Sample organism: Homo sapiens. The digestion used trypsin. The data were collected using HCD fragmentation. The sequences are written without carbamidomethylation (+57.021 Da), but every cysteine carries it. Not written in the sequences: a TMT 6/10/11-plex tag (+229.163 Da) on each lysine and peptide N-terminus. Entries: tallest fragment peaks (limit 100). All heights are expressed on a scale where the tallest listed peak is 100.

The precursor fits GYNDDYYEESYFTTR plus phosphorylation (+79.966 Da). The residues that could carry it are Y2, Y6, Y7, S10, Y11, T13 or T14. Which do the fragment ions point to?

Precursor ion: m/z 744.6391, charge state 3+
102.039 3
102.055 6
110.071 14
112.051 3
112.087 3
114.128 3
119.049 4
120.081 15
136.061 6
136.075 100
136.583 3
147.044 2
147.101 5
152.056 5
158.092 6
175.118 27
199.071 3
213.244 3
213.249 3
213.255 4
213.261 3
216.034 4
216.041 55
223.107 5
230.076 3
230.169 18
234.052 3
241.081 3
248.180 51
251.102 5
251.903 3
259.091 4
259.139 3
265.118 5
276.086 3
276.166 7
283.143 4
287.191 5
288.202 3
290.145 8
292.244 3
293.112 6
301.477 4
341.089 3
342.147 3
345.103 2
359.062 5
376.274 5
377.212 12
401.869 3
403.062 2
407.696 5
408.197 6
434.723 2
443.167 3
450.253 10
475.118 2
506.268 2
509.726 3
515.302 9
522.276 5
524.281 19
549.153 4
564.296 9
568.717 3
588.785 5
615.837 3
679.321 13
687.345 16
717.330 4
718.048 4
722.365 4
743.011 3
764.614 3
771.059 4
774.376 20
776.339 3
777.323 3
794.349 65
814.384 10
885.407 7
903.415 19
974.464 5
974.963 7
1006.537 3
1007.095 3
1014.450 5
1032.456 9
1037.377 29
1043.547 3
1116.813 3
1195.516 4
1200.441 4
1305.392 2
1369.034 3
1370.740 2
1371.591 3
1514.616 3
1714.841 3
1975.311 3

GYNDDY(ph)YEESYFTTR, with Y6 as the site. When tested against b6 at 1037.377 and y9 at 1195.516, the placement at Y6 holds and the placement at Y7 does not. With the modification on Y6 there is a fit to b2 at 450.253, b4 at 679.321 and b5 at 794.349; with it on Y2 there is not. Y6 fits y6 at 774.376, y7 at 903.415 and b6 at 1037.377; the alternative, S10, fails to.

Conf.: firm
Identified fragments:
175.118	y1
276.166	y2
377.212	y3
524.281	y4
687.345	y5
774.376	y6
903.415	y7
1032.456	y8
1195.516	y9
287.191	b1
450.253	b2
564.296	b3
679.321	b4
794.349	b5
1037.377	b6
1200.441	b7
158.092	y1-NH3
259.139	y2-NH3
506.268	y4-H2O
885.407	y7-H2O
1014.450	y8-H2O
776.339	b5-H2O
777.323	b5-NH3
223.107	SY-CO internal
230.076	ND internal
241.081	EE-H2O internal
251.102	SY internal
259.091	EE internal
265.118	YE-CO internal
293.112	YE internal
345.103	NDD internal
359.062	DY(ph) internal
102.055	immonium E
112.087	immonium R-NH3
120.081	immonium F
136.075	immonium Y
216.041	immonium Y(ph)
230.169	cleaved tag